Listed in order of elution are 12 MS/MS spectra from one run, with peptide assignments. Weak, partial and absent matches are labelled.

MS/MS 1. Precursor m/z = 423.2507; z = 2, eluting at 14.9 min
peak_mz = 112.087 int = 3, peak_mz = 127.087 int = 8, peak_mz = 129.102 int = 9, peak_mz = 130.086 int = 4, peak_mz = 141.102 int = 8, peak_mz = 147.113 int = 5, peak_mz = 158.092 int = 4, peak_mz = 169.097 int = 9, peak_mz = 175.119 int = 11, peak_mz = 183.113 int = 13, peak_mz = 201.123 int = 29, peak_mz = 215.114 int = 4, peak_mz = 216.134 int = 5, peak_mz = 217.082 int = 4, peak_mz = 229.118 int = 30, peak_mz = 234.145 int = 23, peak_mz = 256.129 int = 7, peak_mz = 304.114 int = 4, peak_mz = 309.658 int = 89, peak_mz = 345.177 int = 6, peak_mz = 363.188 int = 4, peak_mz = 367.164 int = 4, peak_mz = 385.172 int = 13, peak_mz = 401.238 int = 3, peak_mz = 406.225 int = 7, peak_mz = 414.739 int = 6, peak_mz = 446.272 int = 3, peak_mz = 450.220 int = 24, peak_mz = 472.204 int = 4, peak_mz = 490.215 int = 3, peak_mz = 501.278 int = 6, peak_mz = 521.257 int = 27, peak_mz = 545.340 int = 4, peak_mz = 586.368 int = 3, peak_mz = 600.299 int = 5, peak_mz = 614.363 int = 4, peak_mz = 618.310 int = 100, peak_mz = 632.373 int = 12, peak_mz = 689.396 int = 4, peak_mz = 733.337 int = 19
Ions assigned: 112.087 R-NH3 immonium | 158.092 y1-NH3+ | 175.119 y1+ | 215.114 y2-NH3+ | 414.739 precursor-NH3++ | 446.272 y4+ | 501.278 b4+ | 545.340 y5+ | 586.368 a5+ | 614.363 b5+ | 632.373 y6+
Candidate peptides: {"(+57.02)-RSVTIGR": 0.35}

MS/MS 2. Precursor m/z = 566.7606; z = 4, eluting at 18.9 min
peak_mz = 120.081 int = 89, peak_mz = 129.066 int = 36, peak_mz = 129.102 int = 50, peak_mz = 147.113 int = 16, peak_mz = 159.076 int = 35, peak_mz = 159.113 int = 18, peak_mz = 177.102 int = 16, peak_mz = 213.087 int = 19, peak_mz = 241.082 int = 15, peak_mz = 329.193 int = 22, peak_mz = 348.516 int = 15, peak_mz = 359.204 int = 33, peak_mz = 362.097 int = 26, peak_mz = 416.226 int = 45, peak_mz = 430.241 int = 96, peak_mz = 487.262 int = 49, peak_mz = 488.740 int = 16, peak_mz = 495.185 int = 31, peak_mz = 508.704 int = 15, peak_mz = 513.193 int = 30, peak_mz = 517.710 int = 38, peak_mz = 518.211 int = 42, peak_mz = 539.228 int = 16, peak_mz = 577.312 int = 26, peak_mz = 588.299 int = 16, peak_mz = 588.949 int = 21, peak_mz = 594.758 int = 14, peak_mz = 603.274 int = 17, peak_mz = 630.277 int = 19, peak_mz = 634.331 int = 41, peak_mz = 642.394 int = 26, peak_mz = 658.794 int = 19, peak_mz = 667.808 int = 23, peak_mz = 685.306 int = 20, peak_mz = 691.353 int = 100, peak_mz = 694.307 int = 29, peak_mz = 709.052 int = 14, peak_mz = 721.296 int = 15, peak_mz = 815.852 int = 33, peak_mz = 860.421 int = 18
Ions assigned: 120.081 F immonium | 159.076 a1+ | 359.204 y3+ | 430.241 y4+ | 577.312 y5+ | 594.758 b9++ | 603.274 y11++ | 634.331 y6+ | 658.794 b10++ | 667.808 y12++ | 691.353 y7+ | 815.852 b13++
Candidate peptides: {"E(+57.02)NSKREEEEQQEGGFASPR": 0.15, "ENSKREE(+57.02)EEQQEGGFASPR": 0.10, "ENSKRE(+57.02)EEEQQEGGFASPR": 0.10, "ENSKREEE(+57.02)EQQEGGFASPR": 0.10}
The site of the modification is ambiguous.

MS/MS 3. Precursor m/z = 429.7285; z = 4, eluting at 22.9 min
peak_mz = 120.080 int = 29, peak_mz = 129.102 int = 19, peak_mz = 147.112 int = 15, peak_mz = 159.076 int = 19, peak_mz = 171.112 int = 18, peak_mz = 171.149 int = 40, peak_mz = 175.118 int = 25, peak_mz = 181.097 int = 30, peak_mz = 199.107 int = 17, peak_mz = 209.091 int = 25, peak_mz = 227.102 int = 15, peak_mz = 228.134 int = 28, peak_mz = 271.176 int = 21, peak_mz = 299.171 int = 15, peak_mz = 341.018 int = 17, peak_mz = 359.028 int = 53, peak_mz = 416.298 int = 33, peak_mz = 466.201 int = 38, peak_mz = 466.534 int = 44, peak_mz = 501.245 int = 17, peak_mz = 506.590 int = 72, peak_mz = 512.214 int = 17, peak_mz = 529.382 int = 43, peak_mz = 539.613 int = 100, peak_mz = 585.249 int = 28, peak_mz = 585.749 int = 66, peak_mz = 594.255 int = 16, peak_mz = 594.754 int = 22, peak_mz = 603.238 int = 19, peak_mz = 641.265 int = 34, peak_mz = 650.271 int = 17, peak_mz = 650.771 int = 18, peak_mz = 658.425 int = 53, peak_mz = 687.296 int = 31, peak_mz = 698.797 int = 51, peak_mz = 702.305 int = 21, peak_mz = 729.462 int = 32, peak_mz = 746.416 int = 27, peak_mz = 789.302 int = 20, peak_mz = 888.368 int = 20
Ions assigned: 129.102 a1+ | 147.112 y1+ | 416.298 y3+ | 529.382 y4+ | 585.749 b10-NH3++ | 658.425 y5+ | 729.462 y6+
Candidate peptides: {"(+57.02)-VVDRDSEEAEIIRK": 0.35, "VVDRD(+57.02)SEEAEIIRK": 0.10, "VVD(+57.02)RDSEEAEIIRK": 0.10, "VVDRDSE(+57.02)EAEIIRK": 0.10}
The site of the modification is ambiguous.

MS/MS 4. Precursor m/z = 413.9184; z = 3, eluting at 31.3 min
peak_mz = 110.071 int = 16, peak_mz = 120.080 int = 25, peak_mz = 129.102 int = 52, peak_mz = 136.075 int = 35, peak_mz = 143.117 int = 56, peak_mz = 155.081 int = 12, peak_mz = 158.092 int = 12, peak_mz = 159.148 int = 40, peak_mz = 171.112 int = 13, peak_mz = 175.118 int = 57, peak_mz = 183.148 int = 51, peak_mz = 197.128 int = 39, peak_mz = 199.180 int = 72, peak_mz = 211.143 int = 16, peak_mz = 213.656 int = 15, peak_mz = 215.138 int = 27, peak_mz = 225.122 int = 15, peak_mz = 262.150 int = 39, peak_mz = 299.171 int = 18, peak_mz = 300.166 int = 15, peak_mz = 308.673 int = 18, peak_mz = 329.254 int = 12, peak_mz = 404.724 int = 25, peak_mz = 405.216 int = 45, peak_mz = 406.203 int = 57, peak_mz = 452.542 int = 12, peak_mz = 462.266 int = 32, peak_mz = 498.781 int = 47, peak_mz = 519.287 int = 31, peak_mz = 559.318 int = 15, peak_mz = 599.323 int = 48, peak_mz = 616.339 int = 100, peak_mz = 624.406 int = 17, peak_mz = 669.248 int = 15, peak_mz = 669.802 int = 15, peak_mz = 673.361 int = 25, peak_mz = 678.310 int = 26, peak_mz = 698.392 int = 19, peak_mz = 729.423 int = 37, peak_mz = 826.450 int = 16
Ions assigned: no ion series assigned
Candidate peptides: unassigned

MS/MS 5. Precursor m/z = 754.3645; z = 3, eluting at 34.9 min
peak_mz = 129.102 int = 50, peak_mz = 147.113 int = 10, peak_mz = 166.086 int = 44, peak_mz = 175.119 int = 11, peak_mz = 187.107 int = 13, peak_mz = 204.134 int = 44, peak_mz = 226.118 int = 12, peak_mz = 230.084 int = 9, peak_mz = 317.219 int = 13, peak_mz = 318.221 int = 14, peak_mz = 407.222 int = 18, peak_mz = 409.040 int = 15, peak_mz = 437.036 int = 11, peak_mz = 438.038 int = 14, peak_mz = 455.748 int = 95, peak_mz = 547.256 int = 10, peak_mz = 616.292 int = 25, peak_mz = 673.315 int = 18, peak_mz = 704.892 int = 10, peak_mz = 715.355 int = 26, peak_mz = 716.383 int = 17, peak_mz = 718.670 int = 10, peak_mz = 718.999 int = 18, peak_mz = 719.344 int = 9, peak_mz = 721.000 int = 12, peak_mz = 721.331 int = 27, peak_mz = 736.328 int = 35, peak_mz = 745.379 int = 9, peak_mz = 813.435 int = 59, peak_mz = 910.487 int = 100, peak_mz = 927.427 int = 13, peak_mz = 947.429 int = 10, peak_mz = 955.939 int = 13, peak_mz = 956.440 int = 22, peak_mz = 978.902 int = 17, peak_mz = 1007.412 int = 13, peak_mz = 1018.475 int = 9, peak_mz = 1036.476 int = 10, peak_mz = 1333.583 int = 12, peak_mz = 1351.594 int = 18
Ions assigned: 175.119 y1+ | 226.118 int(PAG) | 407.222 y8++ | 455.748 y9++ | 716.383 y7+ | 719.344 b10-H2O+ | 813.435 y8+ | 910.487 y9+ | 947.429 b14-H2O+ | 1018.475 b15-H2O+ | 1036.476 b15+ | 1333.583 b20-H2O+ | 1351.594 b20+
Candidate peptides: {"AGTPPAGGGAGGGGAGGGGSPPGGWAVAR": 0.60}

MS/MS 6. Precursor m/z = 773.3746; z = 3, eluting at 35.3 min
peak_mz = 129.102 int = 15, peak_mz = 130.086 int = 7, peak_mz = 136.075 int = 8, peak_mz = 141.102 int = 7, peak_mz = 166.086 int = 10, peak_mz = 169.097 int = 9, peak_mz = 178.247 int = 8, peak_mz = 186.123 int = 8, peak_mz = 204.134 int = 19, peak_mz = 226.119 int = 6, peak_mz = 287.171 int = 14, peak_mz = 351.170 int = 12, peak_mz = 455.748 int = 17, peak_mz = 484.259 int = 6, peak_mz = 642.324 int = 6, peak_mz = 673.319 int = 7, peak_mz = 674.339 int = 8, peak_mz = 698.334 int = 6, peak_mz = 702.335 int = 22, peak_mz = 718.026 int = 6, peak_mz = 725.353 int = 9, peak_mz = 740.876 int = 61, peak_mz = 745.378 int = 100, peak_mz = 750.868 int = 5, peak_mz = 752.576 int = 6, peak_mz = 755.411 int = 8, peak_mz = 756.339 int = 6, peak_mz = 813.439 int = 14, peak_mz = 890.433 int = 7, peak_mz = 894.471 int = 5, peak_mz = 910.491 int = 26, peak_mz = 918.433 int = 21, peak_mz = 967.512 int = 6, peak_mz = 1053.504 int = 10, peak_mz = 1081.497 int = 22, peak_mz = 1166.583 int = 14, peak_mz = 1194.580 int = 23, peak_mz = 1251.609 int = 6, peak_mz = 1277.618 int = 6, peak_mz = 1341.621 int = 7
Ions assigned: 455.748 y9++ | 642.324 y6-NH3+ | 725.353 y18-H2O++ | 813.439 y8+ | 910.491 y9+
Candidate peptides: {"GAGTPPAGGGAGGGGAGGGGSPPGGWAVAR": 0.60}

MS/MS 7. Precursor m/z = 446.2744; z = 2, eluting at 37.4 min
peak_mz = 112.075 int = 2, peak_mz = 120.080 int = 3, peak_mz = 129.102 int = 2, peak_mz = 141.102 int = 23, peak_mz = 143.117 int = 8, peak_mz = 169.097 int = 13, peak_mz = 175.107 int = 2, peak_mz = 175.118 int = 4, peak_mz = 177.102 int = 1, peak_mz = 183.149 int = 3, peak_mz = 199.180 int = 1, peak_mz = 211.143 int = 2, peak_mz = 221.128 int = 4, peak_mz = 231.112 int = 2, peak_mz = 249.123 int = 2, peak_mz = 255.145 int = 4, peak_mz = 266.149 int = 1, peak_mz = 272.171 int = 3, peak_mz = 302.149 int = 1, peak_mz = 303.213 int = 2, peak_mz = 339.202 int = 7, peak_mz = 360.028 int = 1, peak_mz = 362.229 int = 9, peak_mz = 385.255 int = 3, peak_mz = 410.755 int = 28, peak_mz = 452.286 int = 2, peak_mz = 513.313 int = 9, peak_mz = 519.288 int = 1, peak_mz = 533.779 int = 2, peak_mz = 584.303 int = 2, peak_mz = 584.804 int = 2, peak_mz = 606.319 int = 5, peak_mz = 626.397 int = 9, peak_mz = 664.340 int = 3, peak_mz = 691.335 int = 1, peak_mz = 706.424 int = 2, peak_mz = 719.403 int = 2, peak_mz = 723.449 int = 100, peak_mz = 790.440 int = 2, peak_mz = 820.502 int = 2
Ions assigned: 141.102 a2+ | 169.097 b2+ | 175.118 y1+ | 183.149 int(PL-CO) | 211.143 int(PL) | 255.145 y2-NH3+ | 266.149 b3+ | 272.171 y2+ | 339.202 int(PLQ) | 362.229 y6++ | 385.255 y3+ | 410.755 y7++ | 452.286 int(PLQL) | 513.313 y4+ | 626.397 y5+ | 706.424 y6-NH3+ | 723.449 y6+ | 820.502 y7+
Candidate peptides: {"APPLQLPR": 0.99}
Explained intensity: 82%
Protein match: Forkhead box protein K2 (FOXK2, Q01167)
Protein's organism: Homo sapiens

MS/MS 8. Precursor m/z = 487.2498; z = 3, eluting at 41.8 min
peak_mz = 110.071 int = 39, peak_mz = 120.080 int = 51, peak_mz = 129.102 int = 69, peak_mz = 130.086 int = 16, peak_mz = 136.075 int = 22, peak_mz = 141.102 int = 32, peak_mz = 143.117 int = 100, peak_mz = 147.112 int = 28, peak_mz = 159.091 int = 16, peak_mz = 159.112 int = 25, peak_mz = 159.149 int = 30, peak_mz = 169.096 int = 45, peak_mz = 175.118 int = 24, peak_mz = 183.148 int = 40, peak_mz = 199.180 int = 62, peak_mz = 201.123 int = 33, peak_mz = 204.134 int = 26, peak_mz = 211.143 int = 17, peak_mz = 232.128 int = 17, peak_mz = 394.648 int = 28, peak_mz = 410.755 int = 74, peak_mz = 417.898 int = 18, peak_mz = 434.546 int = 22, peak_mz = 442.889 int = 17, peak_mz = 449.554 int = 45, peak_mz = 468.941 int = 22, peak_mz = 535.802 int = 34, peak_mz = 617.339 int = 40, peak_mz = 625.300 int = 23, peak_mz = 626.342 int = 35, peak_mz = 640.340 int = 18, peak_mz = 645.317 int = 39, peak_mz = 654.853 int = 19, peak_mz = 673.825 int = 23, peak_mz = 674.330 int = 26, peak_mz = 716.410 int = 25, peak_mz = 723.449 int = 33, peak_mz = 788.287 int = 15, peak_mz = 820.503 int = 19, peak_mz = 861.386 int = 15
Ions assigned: no ion series assigned
Candidate peptides: none found

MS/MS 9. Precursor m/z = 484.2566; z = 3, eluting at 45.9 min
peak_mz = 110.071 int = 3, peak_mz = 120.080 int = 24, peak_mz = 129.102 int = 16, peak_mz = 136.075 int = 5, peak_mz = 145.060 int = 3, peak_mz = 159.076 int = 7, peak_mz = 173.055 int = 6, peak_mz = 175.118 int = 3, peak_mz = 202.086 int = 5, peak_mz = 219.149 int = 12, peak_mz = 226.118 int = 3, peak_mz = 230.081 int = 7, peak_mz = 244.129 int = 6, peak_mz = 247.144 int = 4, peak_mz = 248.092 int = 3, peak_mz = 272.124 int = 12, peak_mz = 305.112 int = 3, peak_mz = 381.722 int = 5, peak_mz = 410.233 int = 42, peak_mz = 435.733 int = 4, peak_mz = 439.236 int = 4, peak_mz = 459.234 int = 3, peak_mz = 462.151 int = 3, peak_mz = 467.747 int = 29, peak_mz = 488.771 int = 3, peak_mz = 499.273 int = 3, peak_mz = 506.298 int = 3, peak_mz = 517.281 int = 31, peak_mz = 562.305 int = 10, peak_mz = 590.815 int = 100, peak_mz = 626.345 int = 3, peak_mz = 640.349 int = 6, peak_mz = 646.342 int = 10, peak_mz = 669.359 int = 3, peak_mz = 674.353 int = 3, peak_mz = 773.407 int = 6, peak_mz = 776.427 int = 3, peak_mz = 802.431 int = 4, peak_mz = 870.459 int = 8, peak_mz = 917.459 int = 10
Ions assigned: no ion series assigned
Candidate peptides: no confident match

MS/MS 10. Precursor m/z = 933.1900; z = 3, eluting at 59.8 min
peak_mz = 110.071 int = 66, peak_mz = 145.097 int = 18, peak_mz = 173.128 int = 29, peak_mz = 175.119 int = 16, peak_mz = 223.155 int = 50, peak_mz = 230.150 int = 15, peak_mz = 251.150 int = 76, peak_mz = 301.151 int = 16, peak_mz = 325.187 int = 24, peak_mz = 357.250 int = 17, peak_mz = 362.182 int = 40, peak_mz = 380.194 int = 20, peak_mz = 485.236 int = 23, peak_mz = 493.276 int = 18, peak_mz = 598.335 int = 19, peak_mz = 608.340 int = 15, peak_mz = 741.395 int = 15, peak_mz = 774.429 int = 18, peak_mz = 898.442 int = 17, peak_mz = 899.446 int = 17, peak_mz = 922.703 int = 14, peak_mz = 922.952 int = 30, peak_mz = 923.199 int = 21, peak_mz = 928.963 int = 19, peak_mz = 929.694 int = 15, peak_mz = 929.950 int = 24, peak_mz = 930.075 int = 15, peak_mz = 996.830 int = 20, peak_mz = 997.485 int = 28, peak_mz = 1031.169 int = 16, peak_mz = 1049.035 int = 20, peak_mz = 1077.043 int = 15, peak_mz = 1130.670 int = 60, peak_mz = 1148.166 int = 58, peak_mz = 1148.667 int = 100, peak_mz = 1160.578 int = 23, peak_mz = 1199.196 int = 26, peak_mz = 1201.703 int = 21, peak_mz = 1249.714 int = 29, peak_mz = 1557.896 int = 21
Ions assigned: 110.071 H immonium | 145.097 a2+ | 301.151 b3+ | 325.187 int(PVQ) | 357.250 y3+ | 485.236 b5-H2O+ | 1130.670 y10+ | 1148.166 y21++ | 1148.667 y21++ isotope | 1201.703 y11+
Candidate peptides: {"TAQTTPVQTVTIVQQAPLGQHQLPIK": 0.60}

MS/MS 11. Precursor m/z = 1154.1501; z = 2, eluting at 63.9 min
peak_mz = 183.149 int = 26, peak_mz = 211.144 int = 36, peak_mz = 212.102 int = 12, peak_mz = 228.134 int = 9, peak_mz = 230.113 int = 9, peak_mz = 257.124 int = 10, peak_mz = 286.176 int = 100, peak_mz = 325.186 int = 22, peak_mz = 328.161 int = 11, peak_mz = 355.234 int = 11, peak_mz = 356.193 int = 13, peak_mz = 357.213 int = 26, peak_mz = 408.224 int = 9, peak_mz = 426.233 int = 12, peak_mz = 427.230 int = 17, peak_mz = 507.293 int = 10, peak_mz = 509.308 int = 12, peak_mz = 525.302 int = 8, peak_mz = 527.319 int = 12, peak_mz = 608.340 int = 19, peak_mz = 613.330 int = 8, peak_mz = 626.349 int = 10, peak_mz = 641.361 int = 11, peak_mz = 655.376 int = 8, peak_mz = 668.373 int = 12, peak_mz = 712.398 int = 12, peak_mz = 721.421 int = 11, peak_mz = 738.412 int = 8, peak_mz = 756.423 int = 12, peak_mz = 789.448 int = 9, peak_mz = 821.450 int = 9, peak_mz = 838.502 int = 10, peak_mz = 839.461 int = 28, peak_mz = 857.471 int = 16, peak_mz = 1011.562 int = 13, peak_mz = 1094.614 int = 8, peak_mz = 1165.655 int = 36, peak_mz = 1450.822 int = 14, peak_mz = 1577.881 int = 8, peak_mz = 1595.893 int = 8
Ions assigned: 183.149 int(PL-CO) | 211.144 int(PL) | 212.102 int(QT-H2O) | 228.134 int(VQ) | 230.113 int(QT) | 257.124 int(QQ) | 286.176 y3+ | 325.186 int(PVQ) | 328.161 int(QQA) | 355.234 b3+ | 356.193 int(VQQ) | 357.213 y4+ | 426.233 int(TPVQ) | 427.230 int(VQQA) | 509.308 b5-H2O+ | 525.302 int(PVQTV) | 527.319 b5+ | 613.330 y6+ | 626.349 int(PVQTVT) | 655.376 b6+ | 712.398 y7+ | 738.412 b7-H2O+ | 756.423 b7+ | 839.461 b8-H2O+ | 857.471 b8+ | 1450.822 y14+ | 1577.881 b15-H2O+ | 1595.893 b15+
Candidate peptides: {"IIQTAQTTPVQTVTIVQQAPLG": 0.90}
Explained intensity: 75%
Protein match: Forkhead box protein K2 (FOXK2, Q01167)
Protein's organism: Homo sapiens

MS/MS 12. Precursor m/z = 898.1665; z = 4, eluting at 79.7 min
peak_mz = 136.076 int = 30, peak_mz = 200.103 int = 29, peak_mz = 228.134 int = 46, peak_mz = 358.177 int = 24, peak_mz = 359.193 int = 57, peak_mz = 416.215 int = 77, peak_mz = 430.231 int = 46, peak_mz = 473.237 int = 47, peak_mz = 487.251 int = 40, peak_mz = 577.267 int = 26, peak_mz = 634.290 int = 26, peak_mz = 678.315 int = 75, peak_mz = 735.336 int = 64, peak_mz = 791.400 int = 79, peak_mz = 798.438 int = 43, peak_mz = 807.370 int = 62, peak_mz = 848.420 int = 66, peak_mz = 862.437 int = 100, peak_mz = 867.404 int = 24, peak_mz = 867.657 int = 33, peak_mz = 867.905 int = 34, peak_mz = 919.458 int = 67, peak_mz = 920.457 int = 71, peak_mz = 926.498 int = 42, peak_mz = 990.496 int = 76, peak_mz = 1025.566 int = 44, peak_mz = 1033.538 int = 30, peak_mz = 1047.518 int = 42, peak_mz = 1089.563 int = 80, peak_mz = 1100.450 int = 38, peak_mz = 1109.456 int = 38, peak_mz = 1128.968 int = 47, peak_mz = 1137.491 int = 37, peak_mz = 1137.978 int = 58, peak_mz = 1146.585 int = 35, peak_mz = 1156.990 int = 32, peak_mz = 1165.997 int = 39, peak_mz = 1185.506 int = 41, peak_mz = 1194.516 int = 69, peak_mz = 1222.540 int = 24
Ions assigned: no ion series assigned
Candidate peptides: no reliable match

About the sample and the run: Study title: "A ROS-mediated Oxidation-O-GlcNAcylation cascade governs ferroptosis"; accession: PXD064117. Taxon: Homo sapiens. Digestion: trypsin. For these measurements the instrument was Orbitrap Fusion Lumos and fragmentation was done by HCD.